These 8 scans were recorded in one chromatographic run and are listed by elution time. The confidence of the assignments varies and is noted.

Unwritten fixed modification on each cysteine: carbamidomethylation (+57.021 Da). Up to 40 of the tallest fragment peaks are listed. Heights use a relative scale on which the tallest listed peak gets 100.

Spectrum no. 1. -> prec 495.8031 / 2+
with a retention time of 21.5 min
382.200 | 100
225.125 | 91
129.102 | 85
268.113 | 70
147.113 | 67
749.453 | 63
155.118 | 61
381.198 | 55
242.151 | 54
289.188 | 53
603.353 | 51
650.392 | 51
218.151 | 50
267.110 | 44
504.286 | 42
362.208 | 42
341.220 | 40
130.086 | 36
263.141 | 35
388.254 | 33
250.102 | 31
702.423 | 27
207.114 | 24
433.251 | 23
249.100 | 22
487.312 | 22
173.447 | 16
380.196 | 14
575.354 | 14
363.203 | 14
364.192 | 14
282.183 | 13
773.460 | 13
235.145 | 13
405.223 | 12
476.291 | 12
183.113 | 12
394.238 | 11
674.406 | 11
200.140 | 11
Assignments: 129.102 y1-H2O+; 130.086 y1-NH3+; 147.113 y1+; 200.140 y2-H2O+; 218.151 y2+; 225.125 b2-NH3+; 235.145 internal VY-CO; 242.151 b2+; 263.141 internal VY; 289.188 y3+; 341.220 b3+; 362.208 internal VYV; 388.254 y4+; 476.291 a4+; 504.286 b4+; 603.353 b5+; 650.392 y6+; 702.423 b6+; 749.453 y7+; 773.460 b7+
Best candidate: (+26)-SKVYVVAAK (high, 90%)
Backbone bonds with an ion: 7 of 8; Protein: Acetyl-CoA C-acetyltransferase (atoB, D5RE94); Precursor neutral mass: 989.592 Da

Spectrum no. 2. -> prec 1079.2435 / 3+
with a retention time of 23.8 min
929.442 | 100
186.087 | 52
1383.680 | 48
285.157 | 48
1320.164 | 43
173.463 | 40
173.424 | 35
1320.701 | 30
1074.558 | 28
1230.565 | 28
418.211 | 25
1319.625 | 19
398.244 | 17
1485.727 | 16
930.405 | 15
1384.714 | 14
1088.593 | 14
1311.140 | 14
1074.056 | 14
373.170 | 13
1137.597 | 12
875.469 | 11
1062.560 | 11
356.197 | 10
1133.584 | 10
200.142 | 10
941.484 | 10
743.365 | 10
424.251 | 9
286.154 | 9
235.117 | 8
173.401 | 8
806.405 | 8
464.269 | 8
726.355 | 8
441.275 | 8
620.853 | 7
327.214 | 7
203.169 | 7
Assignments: 186.087 b2+; 285.157 b3+; 398.244 b4+; 418.211 y4+; 875.469 y8+; 1074.056 y19++; 1074.558 y19++ M+1; 1133.584 y20-H2O++; 1137.597 y10+; 1311.140 y24-NH3++
Best candidate: GQVLAKPGSIHPHTNFKGEVYVLTKDEGGR as its M+1 isotope (low, 55%)
Precursor neutral mass: 3234.709 Da (M+1 peak)

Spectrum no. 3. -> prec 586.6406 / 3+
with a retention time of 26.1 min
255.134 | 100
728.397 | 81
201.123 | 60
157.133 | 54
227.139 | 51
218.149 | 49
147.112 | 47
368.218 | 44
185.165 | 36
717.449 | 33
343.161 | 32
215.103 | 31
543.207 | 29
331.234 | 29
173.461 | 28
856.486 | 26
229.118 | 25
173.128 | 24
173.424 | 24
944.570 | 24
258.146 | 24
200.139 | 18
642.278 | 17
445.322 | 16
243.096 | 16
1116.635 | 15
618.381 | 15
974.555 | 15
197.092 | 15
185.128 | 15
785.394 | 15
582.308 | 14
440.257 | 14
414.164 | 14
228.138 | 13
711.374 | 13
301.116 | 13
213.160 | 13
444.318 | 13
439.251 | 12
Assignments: 147.112 y1+; 215.103 a2+; 243.096 b2+; 258.146 y2-NH3+; 301.116 internal GNE; 343.161 internal NEV; 414.164 b4+; 543.207 b5+; 642.278 b6+; 711.374 y6-NH3+; 728.397 y6+; 856.486 y7+; 1116.635 y9+
Best candidate: (+26)-ESGNEVFIKPENLQK (high, 90%)
Backbone bonds with an ion: 7 of 14; Protein: threonine ammonia-lyase (ilvA, D5RDB3); Precursor neutral mass: 1756.900 Da

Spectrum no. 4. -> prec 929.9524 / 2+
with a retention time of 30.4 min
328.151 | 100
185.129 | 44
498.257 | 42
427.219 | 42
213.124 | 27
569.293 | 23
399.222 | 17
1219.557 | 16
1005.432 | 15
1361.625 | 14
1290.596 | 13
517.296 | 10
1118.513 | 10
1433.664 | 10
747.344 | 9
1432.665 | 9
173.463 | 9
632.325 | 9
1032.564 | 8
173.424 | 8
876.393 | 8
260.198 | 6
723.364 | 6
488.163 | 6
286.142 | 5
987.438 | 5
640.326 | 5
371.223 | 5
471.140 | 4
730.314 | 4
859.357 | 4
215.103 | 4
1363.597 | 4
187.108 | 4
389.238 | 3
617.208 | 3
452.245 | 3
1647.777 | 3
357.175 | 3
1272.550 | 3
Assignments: 185.129 a2+; 187.108 internal VD-CO; 213.124 b2+; 215.103 internal VD; 260.198 y2+; 328.151 b3+; 357.175 internal DVAA; 371.223 y3-H2O+; 389.238 y3+; 399.222 a4+; 427.219 b4+; 488.163 internal EDDQ; 498.257 b5+; 517.296 y4+; 569.293 b6+; 632.325 y5+; 640.326 b7+; 723.364 b8-H2O+; 730.314 y6-NH3+; 747.344 y6+; 859.357 y7-NH3+; 876.393 y7+; 987.438 y8-H2O+; 1005.432 y8+; 1118.513 y9+; 1219.557 y10+; 1290.596 y11+; 1361.625 y12+; 1432.665 y13+; 1433.664 y13+ M+1
Best candidate: (+26)-SVDVAAATLEEDDQELK (high, 90%)
Backbone bonds with an ion: 14 of 16; Protein: Electron transfer flavoprotein FAD-binding domain protein (etfA, D5RDU7); Precursor neutral mass: 1857.890 Da

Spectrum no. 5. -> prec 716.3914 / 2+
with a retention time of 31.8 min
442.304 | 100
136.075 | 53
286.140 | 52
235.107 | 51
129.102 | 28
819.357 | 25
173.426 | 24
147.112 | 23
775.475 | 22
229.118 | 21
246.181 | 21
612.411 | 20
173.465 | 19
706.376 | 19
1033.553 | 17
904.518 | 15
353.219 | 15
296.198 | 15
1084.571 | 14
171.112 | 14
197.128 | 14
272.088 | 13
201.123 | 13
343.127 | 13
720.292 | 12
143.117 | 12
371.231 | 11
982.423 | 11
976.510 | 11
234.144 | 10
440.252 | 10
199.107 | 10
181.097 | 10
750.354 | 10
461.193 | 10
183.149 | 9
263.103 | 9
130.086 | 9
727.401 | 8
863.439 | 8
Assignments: 129.102 y1-H2O+; 130.086 y1-NH3+; 136.075 immonium Y; 143.117 internal GL-CO; 147.112 y1+; 171.112 internal GL; 197.128 internal PV; 201.123 a2+; 229.118 b2+; 246.181 y2+; 286.140 b3+; 296.198 internal PVV; 442.304 y4+; 612.411 y6+; 775.475 y7+; 904.518 y8+; 1033.553 y9+
Best candidate: IN(deam)GLEEYGIPVVK (very high, 98%)
Backbone bonds with an ion: 9 of 12; Protein: Riboflavin biosynthesis protein RibBA (ribA, D5RAX5); Precursor neutral mass: 1430.768 Da

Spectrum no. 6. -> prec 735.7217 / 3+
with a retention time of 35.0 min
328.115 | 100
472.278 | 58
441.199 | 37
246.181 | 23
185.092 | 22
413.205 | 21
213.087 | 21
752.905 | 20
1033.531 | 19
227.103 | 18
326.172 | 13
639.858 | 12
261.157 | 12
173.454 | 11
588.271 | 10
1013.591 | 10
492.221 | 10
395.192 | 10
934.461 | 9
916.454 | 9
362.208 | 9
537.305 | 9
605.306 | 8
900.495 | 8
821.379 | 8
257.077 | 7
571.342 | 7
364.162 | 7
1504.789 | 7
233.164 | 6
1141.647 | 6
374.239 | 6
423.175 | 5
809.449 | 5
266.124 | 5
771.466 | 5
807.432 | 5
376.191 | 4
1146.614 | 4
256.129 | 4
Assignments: 185.092 a2+; 213.087 b2+; 227.103 internal PE; 246.181 y2+; 266.124 internal HQ; 326.172 internal VPE; 328.115 b3+; 364.162 internal PEH; 413.205 a4+; 441.199 b4+; 472.278 y4+; 492.221 internal PEHQ; 571.342 y5+; 588.271 b5+; 605.306 internal PEHQL; 639.858 y11++; 752.905 y13++; 771.466 y7+; 809.449 y14++; 1013.591 y9+; 1141.647 y10+; 1504.789 y13+
Best candidate: (+26)-ADDLFIPEHQLESIVPEVK (low, 45%); else (+26)-ADDLFLPEHQLESIVPEVK (low, 45%)
Mass alone cannot separate the I and L versions.
Precursor neutral mass: 2204.143 Da

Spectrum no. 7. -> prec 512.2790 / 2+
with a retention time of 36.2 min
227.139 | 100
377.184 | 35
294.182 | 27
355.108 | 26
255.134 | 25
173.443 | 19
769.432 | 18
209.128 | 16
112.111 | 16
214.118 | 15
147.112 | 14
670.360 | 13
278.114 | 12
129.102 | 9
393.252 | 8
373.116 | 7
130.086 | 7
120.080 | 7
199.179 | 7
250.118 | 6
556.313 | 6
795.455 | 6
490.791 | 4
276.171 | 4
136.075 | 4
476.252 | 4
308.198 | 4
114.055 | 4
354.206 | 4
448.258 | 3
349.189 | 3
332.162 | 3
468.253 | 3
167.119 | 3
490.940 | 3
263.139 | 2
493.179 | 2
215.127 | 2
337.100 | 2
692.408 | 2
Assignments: 114.055 a1+; 120.080 immonium F; 129.102 y1-H2O+; 130.086 y1-NH3+; 136.075 immonium Y; 147.112 y1+; 214.118 internal VN; 227.139 a2+; 250.118 internal NY-CO; 255.134 b2+; 263.139 internal YV; 276.171 y2-H2O+; 278.114 internal NY; 294.182 y2+; 354.206 b3+; 377.184 internal VNY; 393.252 y3+; 468.253 b4+; 476.252 internal VNYV; 556.313 y4+; 670.360 y5+; 769.432 y6+
Best candidate: (+26)-DLVNYVFK (high, 85%)
Backbone bonds with an ion: 6 of 7; Protein: Efflux transporter, RND family, MFP subunit (HMPREF0397_1743, D5REV8); Precursor neutral mass: 1022.543 Da

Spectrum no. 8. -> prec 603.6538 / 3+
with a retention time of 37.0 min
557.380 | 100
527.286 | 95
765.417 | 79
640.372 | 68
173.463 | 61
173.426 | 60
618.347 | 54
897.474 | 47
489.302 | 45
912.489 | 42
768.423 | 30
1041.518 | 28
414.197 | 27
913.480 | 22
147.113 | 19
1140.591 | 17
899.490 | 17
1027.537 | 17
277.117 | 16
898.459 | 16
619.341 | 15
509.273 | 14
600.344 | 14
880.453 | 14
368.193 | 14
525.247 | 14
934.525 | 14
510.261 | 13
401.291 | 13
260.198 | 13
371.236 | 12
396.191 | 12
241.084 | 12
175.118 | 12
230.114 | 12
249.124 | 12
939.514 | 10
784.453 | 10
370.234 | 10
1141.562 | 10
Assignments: 147.113 y1+; 230.114 internal TQ; 249.124 internal EF-CO; 260.198 y2+; 277.117 internal EF; 371.236 y3-NH3+; 396.191 b4-H2O+; 414.197 b4+; 489.302 y4+; 509.273 b5-H2O+; 510.261 b5-NH3+; 527.286 b5+; 600.344 y5-H2O+; 618.347 y5+; 640.372 b6+; 765.417 y6+; 768.423 b7+; 880.453 b8-NH3+; 897.474 b8+; 912.489 y7+; 1041.518 y8+
Best candidate: (+26)-KSGDLLQEFFETQIK (high, 90%)
Backbone bonds with an ion: 10 of 14; Protein: Metallo-beta-lactamase domain protein (HMPREF0397_1186, D5RDA1); Precursor neutral mass: 1807.940 Da

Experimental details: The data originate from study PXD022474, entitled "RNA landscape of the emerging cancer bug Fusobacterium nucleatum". The material is from Fusobacterium nucleatum subsp. nucleatum ATCC 23726. Conditions of this sample: strain: ATCC 23726. Peptides were generated by digestion with trypsin. MS/MS on Orbitrap Fusion, fragmentation by HCD.